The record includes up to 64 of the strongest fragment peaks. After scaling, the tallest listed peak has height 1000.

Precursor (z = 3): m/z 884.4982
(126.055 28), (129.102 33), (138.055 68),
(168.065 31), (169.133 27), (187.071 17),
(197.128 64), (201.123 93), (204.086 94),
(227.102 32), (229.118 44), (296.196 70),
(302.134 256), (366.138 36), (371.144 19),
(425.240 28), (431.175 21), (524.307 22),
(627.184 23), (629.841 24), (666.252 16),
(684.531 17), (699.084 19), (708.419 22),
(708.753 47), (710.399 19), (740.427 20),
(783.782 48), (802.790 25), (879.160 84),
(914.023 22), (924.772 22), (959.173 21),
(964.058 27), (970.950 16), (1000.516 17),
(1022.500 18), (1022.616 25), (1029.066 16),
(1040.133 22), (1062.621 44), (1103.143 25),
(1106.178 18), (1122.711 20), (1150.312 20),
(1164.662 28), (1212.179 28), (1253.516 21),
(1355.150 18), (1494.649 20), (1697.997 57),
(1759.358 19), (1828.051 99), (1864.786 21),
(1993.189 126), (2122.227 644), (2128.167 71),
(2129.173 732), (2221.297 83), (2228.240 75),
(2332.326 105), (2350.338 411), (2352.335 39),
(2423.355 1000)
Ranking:
1. EVPVVPEHGRKDTIIKPLLVEPEG, strong
Modifications: none; Theoretical neutral mass: 2650.4694 Da; Share of listed intensity explained: 57%; Bonds covered: 6 of 23; Source protein: Alpha-2-macroglobulin (A2M, Q7SIH1); Residues: 887-910; Organism: Bos taurus; Order not shown by the fragments: E1-V2, P3-V4, P6-L19, P22-G24
Ion assignments: 169.133: int VP-CO; 187.071: y2-H2O; 197.128: int VP; 201.123: a2; 227.102: int PE; 229.118: b2; 296.196: int VPV; 302.134: y3; 425.240: b4; 431.175: y4; 524.307: b5; 1212.179: y22(2+); 2122.227: b19; 2128.167: y19; 2221.297: b20; 2332.326: b21-H2O; 2350.338: b21; 2423.355: y22

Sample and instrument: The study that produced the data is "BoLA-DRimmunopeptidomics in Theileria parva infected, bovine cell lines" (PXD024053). Source species: Bos taurus. Immunopeptidomics of Theileria parva-infected bovine lymphocyte cell lines with defined BoLA genotypes, to identify parasite peptides presented by BoLA-I and BoLA-DR as candidate T-cell antigens. These runs hold BoLA-DR (ILA-21) eluted peptides from individual cell lines, split into pooled odd and even HPLC fractions. These are peptides measured without any protease digest.